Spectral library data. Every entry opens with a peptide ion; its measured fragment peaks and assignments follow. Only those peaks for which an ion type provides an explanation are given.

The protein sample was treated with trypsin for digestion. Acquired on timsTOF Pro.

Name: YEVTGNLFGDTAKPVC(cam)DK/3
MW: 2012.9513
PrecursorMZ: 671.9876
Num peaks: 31
265.117 182 a2
273.121 24 int TGN
293.110 205 b2
386.200 40 int TGNL
392.179 49 b3
422.168 110 y3
472.184 22 int PVC(cam)D
475.217 46 b4-H2O
493.227 26 b4
521.240 32 y4
545.761 81 y10++
600.279 42 y5-H2O
618.289 999 y5
664.284 21 b6
675.842 46 y12++
732.859 137 y13++
746.378 140 y6
760.346 22 b7-NH3
761.369 226 y14++
817.418 113 y7
918.472 197 y8
1033.491 42 y9
1072.503 27 y10-H2O
1090.519 456 y10
1237.581 356 y11
1446.676 102 y13-H2O
1604.776 104 y15-H2O
1622.778 765 y15
1703.828 87 y16-H2O
1721.849 686 y16
1850.885 168 y17
Match confidence: near certain, 99%

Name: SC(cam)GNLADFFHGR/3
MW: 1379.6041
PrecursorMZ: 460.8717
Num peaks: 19
232.137 164 y2
263.102 78 int DF
332.177 139 y5++
352.170 177 y3-NH3
369.198 113 y3
425.205 126 y7++
432.201 190 int FFH
515.191 66 b5-NH3
516.265 290 y4
547.232 177 int DFFH
646.301 166 y5-NH3
663.335 782 y5
701.258 104 b7-NH3
760.362 75 y6-H2O
761.334 270 y6-NH3
778.360 999 y6
831.377 346 y7-H2O
849.399 802 y7
962.474 111 y8
Match confidence: near certain, 99%

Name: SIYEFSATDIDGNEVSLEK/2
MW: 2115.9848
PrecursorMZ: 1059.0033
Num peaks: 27
364.185 16 b3
430.193 11 int NEVS
476.266 55 y4
493.229 72 b4
575.336 35 y5
612.297 43 a5
640.297 100 b5
699.331 13 a6
709.320 19 b6-H2O
727.330 48 b6
780.352 41 b7-H2O
798.364 47 b7
812.886 11 y15++
875.448 18 y8
881.397 13 b8-H2O
899.412 39 b8
949.939 16 y17-H2O++
972.467 24 y9-H2O
990.470 88 y9
1014.437 15 b9
1103.551 23 y10
1127.526 19 b10
1218.583 53 y11
1319.625 18 y12
1477.695 46 y14
1916.877 107 y17
2116.986 999 parent
Match confidence: near certain, 99%